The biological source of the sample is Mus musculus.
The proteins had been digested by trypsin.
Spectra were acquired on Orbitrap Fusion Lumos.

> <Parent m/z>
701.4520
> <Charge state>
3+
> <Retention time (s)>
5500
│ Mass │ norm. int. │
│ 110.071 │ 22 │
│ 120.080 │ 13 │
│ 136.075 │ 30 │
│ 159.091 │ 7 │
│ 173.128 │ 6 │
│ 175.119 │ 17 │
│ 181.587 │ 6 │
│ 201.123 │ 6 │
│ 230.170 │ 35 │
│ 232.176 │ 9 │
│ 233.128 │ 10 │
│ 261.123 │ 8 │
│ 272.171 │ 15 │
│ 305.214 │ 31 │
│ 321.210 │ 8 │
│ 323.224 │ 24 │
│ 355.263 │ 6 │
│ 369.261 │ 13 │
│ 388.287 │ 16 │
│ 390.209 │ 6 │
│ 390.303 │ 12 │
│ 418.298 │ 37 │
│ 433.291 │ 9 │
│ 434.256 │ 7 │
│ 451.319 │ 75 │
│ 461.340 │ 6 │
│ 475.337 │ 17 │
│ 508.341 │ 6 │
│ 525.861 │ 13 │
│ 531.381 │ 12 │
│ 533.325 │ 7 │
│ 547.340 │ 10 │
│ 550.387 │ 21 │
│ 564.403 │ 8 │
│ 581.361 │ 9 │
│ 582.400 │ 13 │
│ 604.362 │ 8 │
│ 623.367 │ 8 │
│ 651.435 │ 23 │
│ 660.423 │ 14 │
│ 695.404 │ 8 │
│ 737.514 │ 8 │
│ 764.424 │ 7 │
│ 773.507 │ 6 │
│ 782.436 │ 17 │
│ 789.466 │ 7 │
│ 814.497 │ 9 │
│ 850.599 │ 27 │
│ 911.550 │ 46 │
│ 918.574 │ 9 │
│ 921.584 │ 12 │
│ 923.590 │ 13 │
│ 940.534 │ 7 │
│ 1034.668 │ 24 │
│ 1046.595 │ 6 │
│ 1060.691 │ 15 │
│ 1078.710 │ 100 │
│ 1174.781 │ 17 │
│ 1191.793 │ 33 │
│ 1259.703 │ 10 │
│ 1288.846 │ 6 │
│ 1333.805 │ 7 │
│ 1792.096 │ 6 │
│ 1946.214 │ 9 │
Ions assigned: 136.08 [Imm-Y] | 173.13 [int(TV-CO)] | 201.12 [int(TV)] | 233.13 [int(PY-CO)] | 261.12 [int(PY)] | 305.21 [whole tag] | 369.26 [b1 2+] | 451.32 [y1] | 475.34 [b3 2+] | 550.39 [y2] | 651.44 [y3] | 737.51 [b1] | 814.50 [y4] | 850.60 [b2] | 911.55 [y5] | 1060.69 [b4-H2O] | 1078.71 [b4] | 1191.79 [b5] | 1288.85 [b6]
Potential peptides:
1) [TMTpro]-K[TMTpro]LVELPYTVK[TMTpro] | high
Chemical formula: C81[13C]21H171N15[15N]6O24 | Monoisotopic mass: 2101.3332 Da | Precursor error: +0.4 ppm | Explained intensity: 48% | Bond coverage: 9 of 9 | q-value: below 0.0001 | From protein: tRNA N6-adenosine threonylcarbamoyltransferase (Osgep, Q8BWU5) | Organism: Mus musculus | Neutral mass: 2101.334 Da